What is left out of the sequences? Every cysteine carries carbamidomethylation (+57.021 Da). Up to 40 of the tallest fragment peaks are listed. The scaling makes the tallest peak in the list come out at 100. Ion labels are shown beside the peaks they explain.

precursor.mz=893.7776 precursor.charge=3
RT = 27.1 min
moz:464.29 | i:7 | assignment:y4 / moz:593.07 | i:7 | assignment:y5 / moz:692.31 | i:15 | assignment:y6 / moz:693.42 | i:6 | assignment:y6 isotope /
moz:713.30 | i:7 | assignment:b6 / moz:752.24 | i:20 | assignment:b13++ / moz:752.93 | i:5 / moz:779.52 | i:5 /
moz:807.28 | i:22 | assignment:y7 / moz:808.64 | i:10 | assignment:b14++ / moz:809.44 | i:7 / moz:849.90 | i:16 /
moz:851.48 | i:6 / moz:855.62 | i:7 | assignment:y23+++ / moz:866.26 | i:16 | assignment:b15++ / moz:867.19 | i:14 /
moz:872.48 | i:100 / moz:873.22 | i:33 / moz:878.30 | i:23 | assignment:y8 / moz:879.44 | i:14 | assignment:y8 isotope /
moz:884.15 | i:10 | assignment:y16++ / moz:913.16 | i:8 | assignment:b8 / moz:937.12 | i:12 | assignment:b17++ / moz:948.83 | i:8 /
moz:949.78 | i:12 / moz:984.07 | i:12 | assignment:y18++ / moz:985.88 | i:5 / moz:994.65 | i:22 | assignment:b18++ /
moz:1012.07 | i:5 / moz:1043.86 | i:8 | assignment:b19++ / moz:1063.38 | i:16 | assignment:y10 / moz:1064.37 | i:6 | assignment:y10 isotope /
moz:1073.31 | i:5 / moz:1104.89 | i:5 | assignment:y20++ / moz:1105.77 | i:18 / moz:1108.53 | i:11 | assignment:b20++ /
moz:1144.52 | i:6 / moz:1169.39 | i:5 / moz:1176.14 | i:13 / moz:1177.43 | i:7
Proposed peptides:
  DQVKEIAETKM[+15.9949]VDLNAADVEAAM[+15.9949]R [very high, 99%]
Formula: C110H187N31O42S2
Theoretical neutral mass: 2678.2891 Da
Mass error: +8.1 ppm
Share of listed intensity explained: 49%
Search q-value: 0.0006
Source protein: Large ribosomal subunit protein uL11 (rplK, A0A2T5IJA7)
Protein positions: 103-126
Measured neutral mass: 2678.311 Da

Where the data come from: Sample source (organism): Trichococcus patagoniensis. Enzymatic digestion was performed using trypsin. The fragmentation method was CID, and the measurements were made on LTQ Orbitrap. Fragment m/z values are accurate only to about 0.5.